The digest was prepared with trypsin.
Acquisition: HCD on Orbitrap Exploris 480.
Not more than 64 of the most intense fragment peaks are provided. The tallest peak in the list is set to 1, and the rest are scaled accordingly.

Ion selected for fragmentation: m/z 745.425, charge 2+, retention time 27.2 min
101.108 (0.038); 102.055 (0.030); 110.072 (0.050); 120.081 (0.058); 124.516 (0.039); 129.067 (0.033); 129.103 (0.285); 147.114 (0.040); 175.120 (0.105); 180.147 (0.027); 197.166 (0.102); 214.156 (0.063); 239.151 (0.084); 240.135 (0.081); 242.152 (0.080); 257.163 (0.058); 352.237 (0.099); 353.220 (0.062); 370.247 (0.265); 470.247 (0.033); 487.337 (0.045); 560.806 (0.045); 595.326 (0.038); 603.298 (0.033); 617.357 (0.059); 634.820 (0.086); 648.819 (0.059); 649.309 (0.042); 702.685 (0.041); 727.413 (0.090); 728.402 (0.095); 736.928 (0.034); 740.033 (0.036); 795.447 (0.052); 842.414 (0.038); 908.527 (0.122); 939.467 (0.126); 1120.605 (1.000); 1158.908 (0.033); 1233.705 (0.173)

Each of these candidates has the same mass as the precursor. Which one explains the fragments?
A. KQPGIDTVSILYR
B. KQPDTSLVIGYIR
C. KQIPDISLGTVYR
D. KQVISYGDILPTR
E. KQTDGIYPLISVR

C

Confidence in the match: almost certain, 99%
Peaks accounted for:
175.120  y1 +R
595.326  y5
795.447  y7 +SL
908.527  y8 +I
1120.605  y10 +PD
560.806  y10^2
1233.705  y11 +I
617.357  y11^2
257.163  b2 +KQ
370.247  b3 +I
239.151  b2-H2O
240.135  b2-NH3
352.237  b3-H2O
353.220  b3-NH3
101.108  a1
214.156  internal QI-CO
242.152  internal QI